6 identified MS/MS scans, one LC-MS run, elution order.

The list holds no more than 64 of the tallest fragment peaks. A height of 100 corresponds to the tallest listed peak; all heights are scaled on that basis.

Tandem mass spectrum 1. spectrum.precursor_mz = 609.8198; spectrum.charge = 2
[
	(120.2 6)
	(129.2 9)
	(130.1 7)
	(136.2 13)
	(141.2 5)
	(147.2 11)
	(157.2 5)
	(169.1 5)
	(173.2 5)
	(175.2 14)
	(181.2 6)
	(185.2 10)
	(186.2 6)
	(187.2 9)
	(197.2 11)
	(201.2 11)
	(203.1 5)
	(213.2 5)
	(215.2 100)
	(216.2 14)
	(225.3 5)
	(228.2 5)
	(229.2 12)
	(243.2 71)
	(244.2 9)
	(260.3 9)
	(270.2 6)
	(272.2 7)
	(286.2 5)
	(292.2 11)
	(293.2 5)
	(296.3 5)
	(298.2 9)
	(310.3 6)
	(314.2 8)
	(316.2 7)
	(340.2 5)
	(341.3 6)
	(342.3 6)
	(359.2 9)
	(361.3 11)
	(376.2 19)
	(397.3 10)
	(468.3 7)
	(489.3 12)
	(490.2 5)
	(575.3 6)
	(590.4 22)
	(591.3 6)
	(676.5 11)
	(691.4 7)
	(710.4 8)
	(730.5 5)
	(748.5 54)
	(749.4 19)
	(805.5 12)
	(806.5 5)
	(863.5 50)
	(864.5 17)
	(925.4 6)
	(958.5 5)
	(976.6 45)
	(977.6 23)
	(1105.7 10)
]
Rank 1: LELDGTTISNR [almost certain, 99%]
Monoisotopic mass: 1217.6252 Da
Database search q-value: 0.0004
Taxon: Apis mellifera
Residues the ladder does not order: S9-N10
Annotated peaks: 157.2 (y_1-H2O), 175.2 (y_1), 215.2 (a_2), 225.3 (b_2-H2O), 243.2 (b_2), 272.2 (y_2-NH3), 359.2 (y_3-NH3), 376.2 (y_3), 489.3 (y_4), 490.2 (y_4 13C), 590.4 (y_5), 591.3 (y_5 13C), 691.4 (y_6), 748.5 (y_7), 749.4 (y_7 13C), 863.5 (y_8), 864.5 (y_8 13C), 958.5 (y_9-H2O), 976.6 (y_9), 977.6 (y_9 13C), 1105.7 (y_10)

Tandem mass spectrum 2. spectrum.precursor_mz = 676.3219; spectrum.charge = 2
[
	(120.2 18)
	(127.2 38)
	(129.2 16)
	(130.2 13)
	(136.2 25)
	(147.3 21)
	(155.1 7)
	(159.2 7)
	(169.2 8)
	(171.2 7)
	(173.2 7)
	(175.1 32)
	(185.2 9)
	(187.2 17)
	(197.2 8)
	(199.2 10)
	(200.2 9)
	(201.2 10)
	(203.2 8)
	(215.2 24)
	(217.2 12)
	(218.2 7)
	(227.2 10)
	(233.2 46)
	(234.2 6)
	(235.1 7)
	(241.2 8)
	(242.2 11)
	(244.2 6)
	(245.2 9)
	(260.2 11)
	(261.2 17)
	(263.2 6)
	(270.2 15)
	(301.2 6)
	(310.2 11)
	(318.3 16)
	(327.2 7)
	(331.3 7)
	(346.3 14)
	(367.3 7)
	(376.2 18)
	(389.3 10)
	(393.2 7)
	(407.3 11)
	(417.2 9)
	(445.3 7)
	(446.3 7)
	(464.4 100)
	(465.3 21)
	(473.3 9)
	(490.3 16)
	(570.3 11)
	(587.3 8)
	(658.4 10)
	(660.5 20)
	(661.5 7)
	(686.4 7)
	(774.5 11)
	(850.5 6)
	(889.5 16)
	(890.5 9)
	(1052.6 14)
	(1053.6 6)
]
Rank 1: AMPYDNPVPGYK [almost certain, 99%]
Monoisotopic mass: 1350.6278 Da
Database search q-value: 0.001
Taxon: Apis mellifera
Residues the ladder does not order: A1-M2, P7-V8
Annotated peaks: 129.2 (y_1-H2O), 136.2 (imm. Y), 147.3 (y_1), 175.1 (a_2), 185.2 (b_2-H2O), 203.2 (b_2), 310.2 (y_2), 367.3 (y_3), 464.4 (y_4), 465.3 (y_4 13C), 660.5 (y_6), 661.5 (y_6 13C), 774.5 (y_7), 889.5 (y_8), 890.5 (y_8 13C), 1052.6 (y_9), 1053.6 (y_9 13C)

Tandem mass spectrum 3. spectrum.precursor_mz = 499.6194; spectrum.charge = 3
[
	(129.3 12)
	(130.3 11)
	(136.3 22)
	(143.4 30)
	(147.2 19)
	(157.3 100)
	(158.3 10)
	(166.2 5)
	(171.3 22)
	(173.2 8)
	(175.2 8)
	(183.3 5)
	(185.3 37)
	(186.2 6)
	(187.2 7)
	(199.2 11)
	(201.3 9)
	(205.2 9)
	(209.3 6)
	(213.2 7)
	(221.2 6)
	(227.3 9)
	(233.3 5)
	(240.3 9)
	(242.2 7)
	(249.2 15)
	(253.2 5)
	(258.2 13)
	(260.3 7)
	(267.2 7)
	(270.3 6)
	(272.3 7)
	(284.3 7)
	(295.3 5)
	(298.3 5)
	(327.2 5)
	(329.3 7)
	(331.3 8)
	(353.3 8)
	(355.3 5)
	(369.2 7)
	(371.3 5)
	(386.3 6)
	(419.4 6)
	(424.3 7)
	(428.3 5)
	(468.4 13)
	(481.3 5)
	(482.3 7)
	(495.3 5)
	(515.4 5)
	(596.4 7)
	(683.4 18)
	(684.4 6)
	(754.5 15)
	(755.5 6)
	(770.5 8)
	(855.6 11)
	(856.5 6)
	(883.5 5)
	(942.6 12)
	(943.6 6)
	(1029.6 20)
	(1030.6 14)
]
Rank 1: AILGISSTASQHAIK [almost certain, 99%]
Monoisotopic mass: 1495.8358 Da
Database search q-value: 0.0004
Taxon: Apis mellifera
Residues the ladder does not order: A1-I2, I5-S6, Q11-H12
Annotated peaks: 129.3 (y_1-H2O), 147.2 (y_1), 157.3 (a_2), 166.2 (y_3++), 185.3 (b_2), 242.2 (y_2-H2O), 260.3 (y_2), 270.3 (a_3), 298.3 (b_3), 331.3 (y_3), 355.3 (b_4), 419.4 (y_8-H2O++), 428.3 (y_8++), 468.4 (y_4 or b_5), 596.4 (y_5), 683.4 (y_6), 684.4 (y_6 13C), 754.5 (y_7), 755.5 (y_7 13C), 855.6 (y_8), 856.5 (y_8 13C), 883.5 (b_10-H2O), 942.6 (y_9), 943.6 (y_9 13C), 1029.6 (y_10 or b_11)

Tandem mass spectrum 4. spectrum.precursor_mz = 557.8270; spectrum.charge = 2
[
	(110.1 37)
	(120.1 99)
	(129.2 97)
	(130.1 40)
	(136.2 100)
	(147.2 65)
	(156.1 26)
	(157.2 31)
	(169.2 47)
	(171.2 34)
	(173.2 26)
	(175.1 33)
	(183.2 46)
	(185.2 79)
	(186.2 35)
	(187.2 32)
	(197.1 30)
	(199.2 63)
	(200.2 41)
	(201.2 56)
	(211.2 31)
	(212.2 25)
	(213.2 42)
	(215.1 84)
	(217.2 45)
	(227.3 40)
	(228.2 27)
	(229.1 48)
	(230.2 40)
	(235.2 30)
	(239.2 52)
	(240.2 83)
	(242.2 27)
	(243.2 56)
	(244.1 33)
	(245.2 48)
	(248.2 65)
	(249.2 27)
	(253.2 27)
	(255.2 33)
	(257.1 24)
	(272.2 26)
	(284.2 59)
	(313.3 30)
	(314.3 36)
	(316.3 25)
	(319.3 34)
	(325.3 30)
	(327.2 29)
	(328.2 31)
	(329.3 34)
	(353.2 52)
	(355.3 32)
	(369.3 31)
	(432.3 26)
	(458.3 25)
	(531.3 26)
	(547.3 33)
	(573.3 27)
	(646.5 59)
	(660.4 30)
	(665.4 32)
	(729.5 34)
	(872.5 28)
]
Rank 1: QQLVVDLATK [almost certain, 99%]
Monoisotopic mass: 1113.6394 Da
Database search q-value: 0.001
Taxon: Apis mellifera
Residues the ladder does not order: L3-V4
Annotated peaks: 129.2 (y_1-H2O), 147.2 (y_1), 229.1 (a_2), 239.2 (b_2-H2O), 240.2 (b_2-NH3), 248.2 (y_2), 257.1 (b_2), 319.3 (y_3), 432.3 (y_4), 547.3 (y_5), 646.5 (y_6)

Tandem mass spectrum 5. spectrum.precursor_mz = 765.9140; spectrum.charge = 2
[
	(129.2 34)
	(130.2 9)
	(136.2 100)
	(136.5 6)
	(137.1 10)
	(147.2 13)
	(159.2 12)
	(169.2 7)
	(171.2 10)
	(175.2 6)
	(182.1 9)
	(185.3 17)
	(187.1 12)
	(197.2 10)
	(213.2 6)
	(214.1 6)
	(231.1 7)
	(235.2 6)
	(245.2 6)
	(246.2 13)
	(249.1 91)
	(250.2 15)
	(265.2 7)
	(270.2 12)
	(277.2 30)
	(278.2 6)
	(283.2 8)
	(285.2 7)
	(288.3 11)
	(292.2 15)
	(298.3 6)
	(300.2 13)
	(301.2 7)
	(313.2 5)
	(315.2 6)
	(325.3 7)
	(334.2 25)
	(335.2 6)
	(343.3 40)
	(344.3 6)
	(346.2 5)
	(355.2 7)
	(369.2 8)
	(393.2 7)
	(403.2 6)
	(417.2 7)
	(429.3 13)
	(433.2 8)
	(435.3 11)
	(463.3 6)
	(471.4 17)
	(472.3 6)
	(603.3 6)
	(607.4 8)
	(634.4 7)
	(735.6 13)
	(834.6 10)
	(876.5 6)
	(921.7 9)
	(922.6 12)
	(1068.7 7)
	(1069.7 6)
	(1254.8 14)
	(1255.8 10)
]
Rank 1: YLGEFSVTYKPVK [almost certain, 99%]
Monoisotopic mass: 1529.8130 Da
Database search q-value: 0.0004
Taxon: Apis mellifera
Residues the ladder does not order: Y1-L2
Annotated peaks: 129.2 (y_1-H2O), 147.2 (y_1), 246.2 (y_2), 249.1 (a_2), 277.2 (b_2), 325.3 (y_3-H2O), 334.2 (b_3), 343.3 (y_3), 435.3 (a_4), 463.3 (b_4), 471.4 (y_4), 472.3 (y_4 13C), 634.4 (y_5), 735.6 (y_6), 834.6 (y_7), 921.7 (y_8), 1068.7 (y_9), 1069.7 (y_9 13C), 1254.8 (y_11), 1255.8 (y_11 13C)

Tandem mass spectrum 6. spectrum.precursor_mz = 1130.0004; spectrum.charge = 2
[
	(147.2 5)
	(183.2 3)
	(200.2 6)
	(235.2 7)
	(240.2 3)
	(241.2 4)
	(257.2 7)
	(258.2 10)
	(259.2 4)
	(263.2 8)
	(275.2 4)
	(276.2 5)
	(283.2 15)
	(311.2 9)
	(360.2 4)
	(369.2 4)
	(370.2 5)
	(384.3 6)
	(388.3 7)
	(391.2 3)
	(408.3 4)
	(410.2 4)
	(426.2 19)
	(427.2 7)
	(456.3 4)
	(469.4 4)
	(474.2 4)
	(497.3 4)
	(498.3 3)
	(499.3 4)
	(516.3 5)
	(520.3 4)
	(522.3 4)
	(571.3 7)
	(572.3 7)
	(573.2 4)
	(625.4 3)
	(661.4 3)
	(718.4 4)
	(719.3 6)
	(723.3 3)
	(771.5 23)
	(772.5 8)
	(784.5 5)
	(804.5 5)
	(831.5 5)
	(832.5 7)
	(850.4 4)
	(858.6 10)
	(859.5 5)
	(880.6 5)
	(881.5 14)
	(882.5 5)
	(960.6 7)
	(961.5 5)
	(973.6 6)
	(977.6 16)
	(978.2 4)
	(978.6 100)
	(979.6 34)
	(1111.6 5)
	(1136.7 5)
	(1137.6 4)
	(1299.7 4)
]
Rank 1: YFDFQEEYYDSPGTQLQK isolated at M+1 [almost certain, 98%]
Monoisotopic mass: 2256.9851 Da
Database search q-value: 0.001
Taxon: Apis mellifera
Residues the ladder does not order: Y1-F2, F4-E7, P12-T14
Annotated peaks: 147.2 (y_1), 257.2 (y_2-H2O), 258.2 (y_2-NH3), 275.2 (y_2), 283.2 (a_2), 311.2 (b_2), 388.3 (y_3), 408.3 (b_3-H2O), 426.2 (b_3), 427.2 (b_3 13C), 499.3 (y_4-NH3), 516.3 (y_4), 771.5 (y_7), 772.5 (y_7 13C), 858.6 (y_8), 859.5 (y_8 13C), 973.6 (y_9), 1136.7 (y_10), 1137.6 (y_10 13C), 1299.7 (y_11)

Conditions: Sampled organism(s): Apis mellifera. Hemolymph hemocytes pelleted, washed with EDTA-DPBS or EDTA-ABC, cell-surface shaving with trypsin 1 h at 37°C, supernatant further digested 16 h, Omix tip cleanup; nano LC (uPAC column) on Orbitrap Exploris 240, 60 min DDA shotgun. Sample details: material: hemocytes; extract: cell-surface tryptic shaving peptides. Protein digestion was performed with trypsin. Instrument: Orbitrap Exploris 240 (fragmentation by HCD). The fragment scans are low resolution (about ±0.5 m/z).